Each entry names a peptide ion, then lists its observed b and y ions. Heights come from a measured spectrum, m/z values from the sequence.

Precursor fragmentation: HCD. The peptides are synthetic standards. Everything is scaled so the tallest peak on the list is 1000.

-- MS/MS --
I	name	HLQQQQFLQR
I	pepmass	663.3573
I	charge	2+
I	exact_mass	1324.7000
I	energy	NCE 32
m/z Intensität Zuordnung
175.119 150 y1
251.150 810 b2
303.178 80 y2
379.209 60 b3
416.262 60 y3
455.730 10 b7++
507.267 50 b4
563.330 90 y4
594.828 20 y9++
635.326 30 b5
691.389 100 y5
763.385 30 b6
819.447 170 y6
910.453 30 b7
947.506 370 y7
1023.537 20 b8
1075.564 1000 y8
1151.596 20 b9
1188.648 390 y9

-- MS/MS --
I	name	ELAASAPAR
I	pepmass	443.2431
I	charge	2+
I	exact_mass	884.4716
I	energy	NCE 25
m/z Intensität Zuordnung
175.119 20 y1
243.134 240 b2
286.661 50 y6++
314.171 110 b3
322.180 40 y7++
343.209 350 y3
378.722 20 y8++
385.208 30 b4
414.246 320 y4
501.278 1000 y5
572.315 580 y6
643.352 900 y7

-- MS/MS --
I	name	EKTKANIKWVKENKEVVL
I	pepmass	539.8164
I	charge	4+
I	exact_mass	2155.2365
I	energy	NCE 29
m/z Intensität Zuordnung
132.102 1000 y1
231.170 247 y2
258.145 43 b2
359.193 21 b3
400.236 21 b10+++
442.935 32 b11+++
457.277 75 b8++
479.782 21 y8++
487.287 43 b4
550.317 65 b9++
557.326 97 y14+++
566.661 65 b14+++
599.851 65 b10++
600.024 54 y15+++
609.676 172 b15+++
622.356 129 y10++
633.707 473 y16+++
642.698 570 b16+++
675.721 387 b17+++
686.403 43 y11++
785.452 108 b7
830.462 32 y7
835.485 151 y14++
849.489 32 b14++
899.533 32 y15++
914.010 43 b15++
963.544 43 b16++